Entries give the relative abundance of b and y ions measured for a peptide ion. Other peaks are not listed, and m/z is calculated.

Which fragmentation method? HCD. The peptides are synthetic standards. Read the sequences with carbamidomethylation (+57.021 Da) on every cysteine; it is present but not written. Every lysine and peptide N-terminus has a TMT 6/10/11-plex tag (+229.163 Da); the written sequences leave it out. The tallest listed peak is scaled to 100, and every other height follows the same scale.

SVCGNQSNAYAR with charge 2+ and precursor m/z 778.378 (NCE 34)
175.119 100 y1
317.202 93 b1
409.219 25 y3
416.271 87 b2
480.257 31 y4
576.301 38 b3
594.299 17 y5
633.323 18 b4
681.331 18 y6
747.366 37 b5
875.424 29 b6
962.456 16 b7
980.454 45 y9
1076.499 29 b8
1140.485 74 y10
1147.536 35 b9
1239.553 33 y11

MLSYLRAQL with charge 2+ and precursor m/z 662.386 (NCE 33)
132.102 4 y1
260.160 12 y2
331.198 10 y3
361.211 100 b1
474.295 52 b2
487.299 11 y4
497.291 99 b6 2+
532.810 27 b7 2+
561.327 41 b3
596.839 92 b8 2+
600.383 11 y5
724.390 79 b4
763.446 15 y6
837.474 50 b5
850.478 63 y7
963.562 86 y8
1064.612 6 b7

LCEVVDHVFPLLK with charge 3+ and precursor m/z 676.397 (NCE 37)
343.254 4 b1
350.252 9 y4 2+
376.276 29 y1
423.786 3 y5 2+
489.360 30 y2
503.285 3 b2
541.779 100 b7 2+
591.313 19 b8 2+
602.444 15 y3
632.328 16 b3
664.847 6 b9 2+
699.497 94 y4
731.396 22 b4
830.464 15 b5
846.565 43 y5
945.491 87 b6
1082.550 7 b7
1181.619 1 b8

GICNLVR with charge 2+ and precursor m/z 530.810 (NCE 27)
175.119 100 y1
274.187 4 y2
287.192 4 b1
387.271 2 y3
400.276 4 b2
501.314 2 y4
560.306 4 b3
661.345 2 y5
674.349 13 b4
787.433 18 b5
886.502 17 b6

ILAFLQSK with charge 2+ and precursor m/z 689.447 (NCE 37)
343.254 100 b1
376.276 29 y1
456.338 73 b2
463.308 51 y2
527.375 74 b3
591.366 52 y3
674.444 62 b4
704.450 47 y4
787.528 37 b5
851.519 52 y5
915.586 24 b6
922.556 58 y6
1002.619 9 b7
1035.640 73 y7

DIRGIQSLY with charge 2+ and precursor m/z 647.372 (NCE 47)
182.081 32 y1
295.165 9 y2
336.206 11 b4 2+
345.197 100 b1
392.748 8 b5 2+
456.777 21 b6 2+
458.281 40 b2
500.293 6 b7 2+
671.404 9 b4
784.488 15 b5
836.462 6 y7
949.547 75 y8

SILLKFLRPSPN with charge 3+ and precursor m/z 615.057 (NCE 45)
133.061 8 y1
230.114 100 y2
317.146 10 y3
317.202 54 b1
414.198 8 y4
430.286 49 b2
507.360 81 b5 2+
543.370 57 b3
570.299 5 y5
580.894 47 b6 2+
594.359 4 y8 2+
637.436 23 b7 2+
650.901 5 y9 2+
656.454 23 b4
683.383 6 y6
763.985 4 y11 2+
830.452 8 y7
1187.710 2 y8
1300.794 2 y9

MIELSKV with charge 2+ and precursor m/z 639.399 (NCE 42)
361.211 95 b1
474.295 41 b2
475.344 26 y2
562.376 46 y3
580.859 9 b6 2+
603.337 100 b3
675.460 35 y4
716.421 37 b4
803.453 27 b5
804.503 28 y5
917.587 27 y6